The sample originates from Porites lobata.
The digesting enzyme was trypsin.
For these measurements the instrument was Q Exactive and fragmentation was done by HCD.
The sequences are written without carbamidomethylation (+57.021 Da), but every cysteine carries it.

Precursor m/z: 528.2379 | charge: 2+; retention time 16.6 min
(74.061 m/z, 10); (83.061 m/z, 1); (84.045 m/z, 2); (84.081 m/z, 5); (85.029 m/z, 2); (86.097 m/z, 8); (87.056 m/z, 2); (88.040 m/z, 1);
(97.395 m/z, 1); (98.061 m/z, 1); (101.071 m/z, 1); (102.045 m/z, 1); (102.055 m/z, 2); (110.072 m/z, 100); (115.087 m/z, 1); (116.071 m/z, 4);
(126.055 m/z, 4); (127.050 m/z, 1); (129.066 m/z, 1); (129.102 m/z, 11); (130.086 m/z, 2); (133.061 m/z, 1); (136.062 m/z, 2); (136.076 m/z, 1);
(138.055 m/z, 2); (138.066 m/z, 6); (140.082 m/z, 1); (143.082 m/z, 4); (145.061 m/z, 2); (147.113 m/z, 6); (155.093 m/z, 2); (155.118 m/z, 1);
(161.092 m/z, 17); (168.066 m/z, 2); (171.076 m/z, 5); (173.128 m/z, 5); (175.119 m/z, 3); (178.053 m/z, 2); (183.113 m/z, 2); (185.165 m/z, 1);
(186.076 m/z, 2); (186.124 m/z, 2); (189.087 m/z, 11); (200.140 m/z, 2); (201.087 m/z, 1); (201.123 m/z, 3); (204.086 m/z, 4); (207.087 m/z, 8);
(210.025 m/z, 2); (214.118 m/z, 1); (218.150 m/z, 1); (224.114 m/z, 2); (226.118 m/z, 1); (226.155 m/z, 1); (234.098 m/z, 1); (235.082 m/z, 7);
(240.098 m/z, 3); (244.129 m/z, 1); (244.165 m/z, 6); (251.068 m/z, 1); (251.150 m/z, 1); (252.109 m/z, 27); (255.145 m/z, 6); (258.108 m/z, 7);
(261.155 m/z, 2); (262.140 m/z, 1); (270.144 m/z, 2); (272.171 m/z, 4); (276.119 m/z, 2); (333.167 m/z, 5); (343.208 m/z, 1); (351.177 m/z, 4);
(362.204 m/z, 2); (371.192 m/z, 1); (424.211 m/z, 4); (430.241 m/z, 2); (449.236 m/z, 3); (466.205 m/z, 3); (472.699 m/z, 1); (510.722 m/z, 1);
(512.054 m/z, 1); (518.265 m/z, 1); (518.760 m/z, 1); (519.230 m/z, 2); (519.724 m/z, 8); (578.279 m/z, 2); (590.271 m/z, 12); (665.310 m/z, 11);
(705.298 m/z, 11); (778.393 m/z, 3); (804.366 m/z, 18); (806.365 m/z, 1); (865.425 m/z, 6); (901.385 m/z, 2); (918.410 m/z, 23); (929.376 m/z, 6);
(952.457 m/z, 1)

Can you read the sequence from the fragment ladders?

Converting the precursor at m/z 528.2379 (2+) to neutral mass gives 1054.461 Da.

With water plus a proton (19.018) as the starting point, the y ladder from the C-terminus reads:
y1 175.119: +156.101 = R
y2 272.171: +97.052 = P
y3 343.208: +71.037 = A
y4 430.241: +87.033 = S
y5 590.271: +160.030 = C(+57.02)
y6 705.298: +115.027 = D
y7 804.366: +99.068 = V
y8 918.410: +114.044 = N
From: last y ion; to: whole peptide (MH+); difference: 137.06 = H

Start at 1.007 (a proton) and follow the b series from the N-terminus:
b2 252.109: +251.102 = possibly H + N
b3 351.177: +99.068 = V
b4 466.205: +115.028 = D

Match: HNVDCSAPR, calculated mass 1054.461 Da.

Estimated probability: 0.99
Peak assignments:
175.12  y1
272.17  y2
343.21  y3
430.24  y4
590.27  y5
705.30  y6
804.37  y7
918.41  y8
252.11  b2
351.18  b3
466.21  b4
255.15  y2-NH3
901.39  y8-NH3
234.10  b2-H2O
235.08  b2-NH3
333.17  b3-H2O
224.11  a2
519.23  prec-H2O 2+
519.72  prec-NH3 2+
186.12  int NV-CO
214.12  int NV
87.06  immonium N
88.04  immonium D
110.07  immonium H